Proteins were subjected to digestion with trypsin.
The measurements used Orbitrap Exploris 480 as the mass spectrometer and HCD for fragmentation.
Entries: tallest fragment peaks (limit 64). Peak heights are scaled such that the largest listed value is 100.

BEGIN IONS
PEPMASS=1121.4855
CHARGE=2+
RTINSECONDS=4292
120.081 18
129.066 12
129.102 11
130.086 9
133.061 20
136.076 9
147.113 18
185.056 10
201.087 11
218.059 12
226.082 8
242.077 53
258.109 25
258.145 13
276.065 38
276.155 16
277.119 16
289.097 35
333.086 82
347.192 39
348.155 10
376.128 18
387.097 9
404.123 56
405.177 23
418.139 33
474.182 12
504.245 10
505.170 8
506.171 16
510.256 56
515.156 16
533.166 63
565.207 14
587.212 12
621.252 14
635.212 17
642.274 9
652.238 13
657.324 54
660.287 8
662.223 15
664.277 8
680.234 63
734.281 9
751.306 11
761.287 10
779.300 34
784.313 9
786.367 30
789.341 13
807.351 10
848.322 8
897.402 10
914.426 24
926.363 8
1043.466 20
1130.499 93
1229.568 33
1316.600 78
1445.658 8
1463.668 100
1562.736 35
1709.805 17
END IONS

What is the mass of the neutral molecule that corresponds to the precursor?
By the relation M = (m/z − 1.00728) × 2, M is 2240.956 Da.

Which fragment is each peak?
Imm-F: 120.081
int(GA): 129.066
y1-H2O: 129.102
y1-NH3: 130.086
Imm-Y: 136.076
y1: 147.113
int(AE): 201.087
int(C[Carbamidomethyl]G): 218.059
int(EQ): 258.109
y2-H2O: 258.145
b2: 276.065
y2: 276.155
int(EF): 277.119
int(C[Carbamidomethyl]GA): 289.097
b3: 333.086
y3: 347.192
int(AEF): 348.155
a4: 376.128
b4: 404.123
int(QEF): 405.177
int(C[Carbamidomethyl]GAE): 418.139
int(SEQE): 474.182
a5: 505.170
y4: 510.256
b5-H2O: 515.156
b5: 533.166
a6: 652.238
y5: 657.324
b6-H2O: 662.223
b6: 680.234
a7: 751.306
b7-H2O: 761.287
b7: 779.300
y6: 786.367
y7-NH3: 897.402
y7: 914.426
b8: 926.363
y8: 1043.466
y9: 1130.499
y10: 1229.568
y11: 1316.600
y12-H2O: 1445.658
y12: 1463.668
y13: 1562.736
y14: 1709.805

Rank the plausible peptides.
DC[Carbamidomethyl]GAEFVFSVSEQEFYAEK
P(correct): 0.99

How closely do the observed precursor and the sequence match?
Theoretical m/z = 1121.4859, thus error = -0.3 ppm.

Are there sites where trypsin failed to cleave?
The peptide contains none.

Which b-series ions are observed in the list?
b2, b3, b4, b5, b6, b7 and b8.